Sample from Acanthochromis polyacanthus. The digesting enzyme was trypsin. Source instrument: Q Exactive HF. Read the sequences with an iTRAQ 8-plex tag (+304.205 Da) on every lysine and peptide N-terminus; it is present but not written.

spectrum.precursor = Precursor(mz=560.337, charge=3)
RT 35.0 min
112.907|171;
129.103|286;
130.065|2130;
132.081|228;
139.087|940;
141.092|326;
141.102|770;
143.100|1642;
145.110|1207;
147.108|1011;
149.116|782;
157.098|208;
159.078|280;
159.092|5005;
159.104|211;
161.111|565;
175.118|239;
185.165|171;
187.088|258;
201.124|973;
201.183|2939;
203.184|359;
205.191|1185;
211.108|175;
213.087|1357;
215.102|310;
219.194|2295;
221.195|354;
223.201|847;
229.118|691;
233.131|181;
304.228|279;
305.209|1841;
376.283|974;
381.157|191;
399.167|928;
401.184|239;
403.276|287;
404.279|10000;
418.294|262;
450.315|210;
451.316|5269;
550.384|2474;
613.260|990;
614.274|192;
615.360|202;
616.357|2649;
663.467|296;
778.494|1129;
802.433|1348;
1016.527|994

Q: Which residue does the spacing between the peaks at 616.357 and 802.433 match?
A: The difference is 186.076, which corresponds to tryptophan (W), residue mass 186.079.

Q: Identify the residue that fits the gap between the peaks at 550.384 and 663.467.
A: They sit 113.083 apart, and that matches leucine or isoleucine (L/I) (residue mass 113.084).

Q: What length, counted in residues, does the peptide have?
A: Length: 9 residues.

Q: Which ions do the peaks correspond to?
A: 159.092: W immonium, 201.124: internal DL-CO, 213.087: internal PD, 215.102: internal VD, 229.118: internal DL, 305.209: whole tag, 376.283: a1, 399.167: internal PDW, 404.279: b1, 451.316: y1, 550.384: y2, 613.260: internal PDWVD, 616.357: b3, 663.467: y3, 778.494: y4, 802.433: b4, 1016.527: b6

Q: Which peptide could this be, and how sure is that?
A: {"VPDWVDLVK": "99%"}

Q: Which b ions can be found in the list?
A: b1, b3, b4 and b6.